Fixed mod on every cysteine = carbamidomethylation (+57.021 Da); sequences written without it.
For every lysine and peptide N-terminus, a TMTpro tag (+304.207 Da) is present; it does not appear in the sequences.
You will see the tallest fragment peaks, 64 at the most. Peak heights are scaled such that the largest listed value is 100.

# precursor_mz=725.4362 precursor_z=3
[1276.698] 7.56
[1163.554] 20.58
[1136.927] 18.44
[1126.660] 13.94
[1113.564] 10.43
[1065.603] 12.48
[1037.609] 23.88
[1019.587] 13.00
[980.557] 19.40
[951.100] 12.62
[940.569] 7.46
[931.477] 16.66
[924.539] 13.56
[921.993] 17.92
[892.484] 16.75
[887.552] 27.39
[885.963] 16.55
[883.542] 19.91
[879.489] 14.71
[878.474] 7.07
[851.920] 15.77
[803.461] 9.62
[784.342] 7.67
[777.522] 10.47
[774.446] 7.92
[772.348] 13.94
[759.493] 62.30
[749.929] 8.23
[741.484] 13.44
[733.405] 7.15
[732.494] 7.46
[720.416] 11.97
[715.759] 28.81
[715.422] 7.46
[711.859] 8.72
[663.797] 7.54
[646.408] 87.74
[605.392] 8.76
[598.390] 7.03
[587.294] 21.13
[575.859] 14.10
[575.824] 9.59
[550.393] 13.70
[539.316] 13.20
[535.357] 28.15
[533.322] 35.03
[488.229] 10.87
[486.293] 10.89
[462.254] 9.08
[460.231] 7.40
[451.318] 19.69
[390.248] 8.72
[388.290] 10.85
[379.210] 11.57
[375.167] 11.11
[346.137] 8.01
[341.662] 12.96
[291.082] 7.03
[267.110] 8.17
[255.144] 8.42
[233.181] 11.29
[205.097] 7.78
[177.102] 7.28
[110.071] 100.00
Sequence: DLIIQHIPGFWVK 99%
Modifications: only the fixed ones
Molecular formula: C93[13C]14H166N20[15N]4O23
Precursor mass error: -1.9 ppm
Matched intensity: 46%
Backbone bonds with an ion: 10 of 12
Neutral mass: 2173.287 Da
Residues the ladder does not order: D1-L2, F10-W11
Peak annotations: 451.318 is y1+ | 550.393 is y2+ | 883.542 is y4+ | 940.569 is y5+ | 1037.609 is y6+ | 575.859 is y7++ | 533.322 is b2+ | 646.408 is b3+ | 759.493 is b4+ | 887.552 is b5+ | 741.484 is b4-H2O+ | 177.102 is int GF-CO | 205.097 is int GF | 379.210 is int IQH | 488.229 is int PGFW | 587.294 is int PGFWV | 110.071 is immonium H

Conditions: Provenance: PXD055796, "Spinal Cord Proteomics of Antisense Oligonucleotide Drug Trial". The sample was taken from Homo sapiens. Recorded for this sample: run type: fraction series; material: spinal cord tissue; extract: high-pH reversed-phase peptide fraction; fraction: 43. The proteins were cleaved with trypsin. MS2 spectra: HCD, acquired on Orbitrap Astral.